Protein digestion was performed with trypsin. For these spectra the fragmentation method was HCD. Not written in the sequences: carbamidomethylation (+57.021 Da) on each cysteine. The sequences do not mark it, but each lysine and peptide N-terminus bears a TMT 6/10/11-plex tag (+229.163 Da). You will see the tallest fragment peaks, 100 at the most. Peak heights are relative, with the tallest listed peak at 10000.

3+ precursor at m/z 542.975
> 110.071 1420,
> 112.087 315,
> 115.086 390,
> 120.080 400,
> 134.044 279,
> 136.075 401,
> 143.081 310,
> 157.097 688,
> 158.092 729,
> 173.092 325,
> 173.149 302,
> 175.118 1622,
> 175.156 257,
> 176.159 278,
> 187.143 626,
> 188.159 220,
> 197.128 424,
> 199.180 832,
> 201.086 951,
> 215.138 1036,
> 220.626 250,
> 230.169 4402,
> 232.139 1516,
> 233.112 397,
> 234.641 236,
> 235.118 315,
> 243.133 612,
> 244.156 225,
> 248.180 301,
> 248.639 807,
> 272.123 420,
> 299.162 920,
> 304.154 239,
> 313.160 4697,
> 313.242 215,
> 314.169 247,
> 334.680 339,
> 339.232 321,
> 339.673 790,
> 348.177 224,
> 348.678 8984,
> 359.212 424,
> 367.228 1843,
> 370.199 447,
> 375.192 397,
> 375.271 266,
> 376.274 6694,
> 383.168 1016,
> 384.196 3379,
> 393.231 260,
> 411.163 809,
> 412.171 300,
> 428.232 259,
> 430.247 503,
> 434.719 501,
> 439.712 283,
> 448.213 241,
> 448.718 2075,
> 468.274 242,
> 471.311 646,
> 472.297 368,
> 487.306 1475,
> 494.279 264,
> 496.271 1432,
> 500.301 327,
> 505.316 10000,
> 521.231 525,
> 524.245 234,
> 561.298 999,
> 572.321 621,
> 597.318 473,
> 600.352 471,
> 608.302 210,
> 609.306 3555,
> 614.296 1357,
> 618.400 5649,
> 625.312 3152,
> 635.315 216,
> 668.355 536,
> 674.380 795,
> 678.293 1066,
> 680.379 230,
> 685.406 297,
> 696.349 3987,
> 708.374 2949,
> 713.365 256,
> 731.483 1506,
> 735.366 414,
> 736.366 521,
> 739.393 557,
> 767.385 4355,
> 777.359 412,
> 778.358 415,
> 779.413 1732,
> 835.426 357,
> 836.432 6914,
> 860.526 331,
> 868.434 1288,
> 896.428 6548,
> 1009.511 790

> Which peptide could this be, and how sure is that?
HEEAAELLEK 99%

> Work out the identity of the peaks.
{"505.316": "y2", "348.678": "b4++", "376.274": "y1", "896.428": "b6", "618.400": "y3", "313.160": "b3++", "230.169": "tag ion", "767.385": "b5", "696.349": "b4", "384.196": "b5++", "625.312": "b3", "448.718": "b6++", "367.228": "b1", "731.483": "y4", "487.306": "y2-H2O", "496.271": "b2", "110.071": "imm(H)", "868.434": "a6", "215.138": "internal EL-CO", "201.086": "internal EA", "248.639": "b2++", "339.673": "b4-H2O++", "1009.511": "b7", "243.133": "internal EL", "739.393": "a5", "668.355": "a4", "597.318": "a3", "272.123": "internal EAA", "375.192": "b5-H2O++", "115.086": "internal AA-CO", "860.526": "y5", "173.092": "internal EA-CO", "339.232": "a1", "143.081": "internal AA", "439.712": "b6-H2O++", "314.169": "internal AEL", "468.274": "a2", "304.154": "b3-H2O++", "244.156": "y2-H2O++"}

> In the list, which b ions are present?
b1, b2, b3, b4, b5, b6 and b7.